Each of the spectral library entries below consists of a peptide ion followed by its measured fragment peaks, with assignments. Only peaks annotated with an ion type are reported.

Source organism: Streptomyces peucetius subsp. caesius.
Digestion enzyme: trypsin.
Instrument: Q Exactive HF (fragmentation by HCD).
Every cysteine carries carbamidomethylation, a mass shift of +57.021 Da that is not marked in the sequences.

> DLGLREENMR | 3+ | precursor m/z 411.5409
86.097; 47.3% (immonium L/I)
88.040; 4.5% (a_1)
104.053; 4.0% (immonium M)
112.087; 7.3% (immonium R-NH3)
143.118; 22.4% (int LG-CO)
158.093; 8.1% (y_1-NH3)
171.113; 5.5% (int LG)
175.119; 21.3% (y_1)
201.123; 100.0% (a_2)
229.119; 3.7% (b_2)
327.216; 3.5% (int GLR)
409.184; 3.4% (y_6-NH3^2)
417.703; 4.3% (y_6^2)
420.204; 5.1% (y_3)
474.239; 4.5% (y_7^2)
493.742; 3.2% (y_8-H2O^2)
494.242; 4.7% (y_8-NH3^2)
502.751; 93.0% (y_8^2)
549.243; 3.7% (y_4)
678.294; 7.1% (y_5)
817.366; 7.5% (y_6-NH3)
Est. probability: 0.99

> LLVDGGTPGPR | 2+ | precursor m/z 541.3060
86.097; 100.0% (immonium L/I)
112.087; 3.3% (immonium R-NH3)
175.119; 15.8% (y_1)
185.165; 11.9% (int LV-CO)
187.107; 3.5% (int VD-CO)
199.181; 68.0% (a_2)
213.159; 4.7% (int LV)
215.103; 3.2% (int VD)
227.175; 45.4% (b_2)
409.221; 7.2% (y_4-NH3)
426.246; 13.9% (y_4)
527.297; 3.2% (y_5)
584.315; 4.2% (y_6)
641.336; 34.0% (y_7)
756.362; 42.6% (y_8)
855.433; 38.9% (y_9)
968.513; 2.9% (y_10)
Est. probability: 0.99

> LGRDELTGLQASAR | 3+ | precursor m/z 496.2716
143.118; 31.4% (a_2)
158.093; 30.5% (y_1-NH3)
159.076; 12.0% (int TG)
171.113; 17.8% (b_2)
175.119; 92.9% (y_1)
187.144; 21.0% (int LT-CO)
197.129; 10.6% (int LT-H2O)
215.140; 24.2% (int LT)
246.155; 15.4% (y_2)
257.640; 17.9% (y_5-H2O^2)
316.162; 11.3% (y_3-NH3)
333.190; 40.7% (y_3)
404.226; 100.0% (y_4)
514.271; 15.2% (y_5-H2O)
515.259; 41.7% (y_5-NH3)
532.285; 85.9% (y_5)
571.283; 33.6% (b_5)
645.361; 12.9% (y_6)
656.377; 15.6% (a_6)
684.358; 21.7% (b_6)
702.387; 40.7% (y_7)
785.416; 10.5% (b_7)
814.440; 12.1% (a_8)
824.425; 14.5% (b_8-H2O)
842.439; 65.7% (b_8)
927.521; 17.1% (a_9)
955.514; 16.3% (b_9)
Est. probability: 0.99

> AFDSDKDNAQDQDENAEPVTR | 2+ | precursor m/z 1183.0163
175.119; 16.2% (y_1)
191.118; 11.9% (a_2)
276.168; 8.3% (y_2)
301.113; 6.0% (int DNA)
472.288; 100.0% (y_4)
601.333; 10.6% (y_5)
672.364; 8.4% (y_6)
761.306; 6.2% (b_7-H2O)
779.316; 15.9% (b_7)
786.403; 7.5% (y_7)
893.363; 7.1% (b_8)
915.442; 22.8% (y_8)
1030.482; 10.8% (y_9)
1092.461; 9.4% (b_10)
1158.519; 19.9% (y_10)
1174.001; 8.2% (prec-H2O^2)
1174.506; 17.5% (prec-NH3^2)
1207.480; 11.0% (b_11)
1273.559; 14.1% (y_11)
1401.612; 20.5% (y_12)
1472.657; 13.7% (y_13)
1586.680; 26.6% (y_14)
1701.719; 20.3% (y_15)
Est. probability: 0.99